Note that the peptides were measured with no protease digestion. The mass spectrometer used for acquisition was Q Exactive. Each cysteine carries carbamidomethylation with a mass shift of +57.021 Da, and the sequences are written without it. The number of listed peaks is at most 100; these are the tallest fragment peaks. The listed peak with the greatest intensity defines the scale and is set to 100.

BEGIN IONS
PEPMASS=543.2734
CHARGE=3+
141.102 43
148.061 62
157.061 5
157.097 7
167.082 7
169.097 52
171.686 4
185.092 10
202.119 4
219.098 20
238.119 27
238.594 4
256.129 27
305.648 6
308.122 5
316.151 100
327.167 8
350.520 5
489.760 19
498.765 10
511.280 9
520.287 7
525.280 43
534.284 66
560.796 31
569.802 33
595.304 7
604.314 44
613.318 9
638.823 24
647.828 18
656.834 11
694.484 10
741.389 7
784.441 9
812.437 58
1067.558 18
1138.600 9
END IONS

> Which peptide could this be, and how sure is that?
EGKQRAAAPSAASSPAE - near certain, 99%

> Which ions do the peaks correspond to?
316.15,y3
534.28,b11++
148.06,y1
812.44,b8
169.10,internal-AP
604.31,b13-H2O++
141.10,internal-AP-CO
525.28,b11-H2O++
569.80,b12++
560.80,b12-H2O++
256.13,internal-APS
238.12,internal-APS-H2O
219.10,y2
489.76,b10-H2O++
647.83,b14-H2O++
1067.56,b11
656.83,b14++
185.09,internal-PS
498.77,b10++
613.32,b13++
784.44,a8
1138.60,b12
327.17,internal-AAPS
157.10,internal-PS-CO
167.08,internal-PS-H2O

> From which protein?
Golgb1 protein (Golgb1, B2RWW2, Mus musculus), residues 2839 to 2855.

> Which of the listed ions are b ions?
b8, b10, b11, b12, b13 and b14.